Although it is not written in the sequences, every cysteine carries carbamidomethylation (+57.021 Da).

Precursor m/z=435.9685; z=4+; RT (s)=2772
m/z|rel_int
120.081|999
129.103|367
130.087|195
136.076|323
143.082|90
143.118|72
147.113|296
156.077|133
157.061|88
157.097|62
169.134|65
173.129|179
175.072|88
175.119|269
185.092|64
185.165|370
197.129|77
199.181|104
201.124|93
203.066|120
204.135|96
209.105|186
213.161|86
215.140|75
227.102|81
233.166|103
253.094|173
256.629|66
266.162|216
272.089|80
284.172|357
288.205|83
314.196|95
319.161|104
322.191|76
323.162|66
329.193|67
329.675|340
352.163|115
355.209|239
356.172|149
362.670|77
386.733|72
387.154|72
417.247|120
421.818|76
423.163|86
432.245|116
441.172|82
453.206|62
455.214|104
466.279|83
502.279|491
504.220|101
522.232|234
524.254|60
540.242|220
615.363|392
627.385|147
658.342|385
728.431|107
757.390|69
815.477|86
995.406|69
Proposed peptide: VDHTSPSSDSLLFAHK
ID confidence: 99%
Runners-up: none
Mods: none
Calculated monoisotopic mass: 1739.8479 Da
Precursor error: -1.7 ppm
Intensity explained: 46%
Bonds covered: 10 of 15
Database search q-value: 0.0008
Protein: DNA-dependent protein kinase catalytic subunit (PRKDC, P78527)
Precursor neutral mass: 1739.845 Da
Fragment matches: {"120.081": "immonium F", "129.103": "y1-H2O", "130.087": "y1-NH3", "147.113": "y1", "266.162": "y2-H2O", "284.172": "y2", "352.163": "b3", "355.209": "y3", "356.172": "internal-FAH", "362.670": "b7++", "387.154": "internal-PSSD", "441.172": "internal-DHTS", "453.206": "b4", "502.279": "y4", "522.232": "b5-H2O", "540.242": "b5", "615.363": "y5", "815.477": "y7", "995.406": "b10-H2O"}

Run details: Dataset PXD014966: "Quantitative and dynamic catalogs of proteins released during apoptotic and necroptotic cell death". The specimen is from Homo sapiens. Sample details: time: 3 h; method: label-free. Protease for the digest: trypsin. The spectra were recorded with HCD fragmentation.